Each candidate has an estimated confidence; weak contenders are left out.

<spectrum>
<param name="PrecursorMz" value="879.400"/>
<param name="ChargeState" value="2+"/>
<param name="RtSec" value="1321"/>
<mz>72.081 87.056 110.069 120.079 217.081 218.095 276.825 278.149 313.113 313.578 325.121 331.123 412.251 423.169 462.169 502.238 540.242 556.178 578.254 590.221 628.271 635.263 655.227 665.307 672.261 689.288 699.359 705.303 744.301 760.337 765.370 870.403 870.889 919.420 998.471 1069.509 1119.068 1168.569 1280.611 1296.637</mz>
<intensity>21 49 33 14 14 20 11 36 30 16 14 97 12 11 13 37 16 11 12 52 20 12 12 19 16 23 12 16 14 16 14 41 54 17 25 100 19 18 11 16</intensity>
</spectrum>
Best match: ESNMQVASFVYSHMK
Confidence: 98%
Modified residues: none | Observed mass: 1756.785 Da
Ions assigned: 278.149 y2, 502.238 y4, 665.307 y5, 998.471 y8, 1069.509 y9, 1168.569 y10, 1296.637 y11, 217.081 b2, 331.123 b3, 462.169 b4, 590.221 b5, 689.288 b6, 760.337 b7, 313.113 b3-H2O, 672.261 b6-NH3, 870.403 p-H2O++, 870.889 p-NH3++, 72.081 V immonium, 87.056 N immonium, 110.069 H immonium, 120.079 F immonium

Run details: Proteolysis: trypsin. Fragment ions were generated by CID.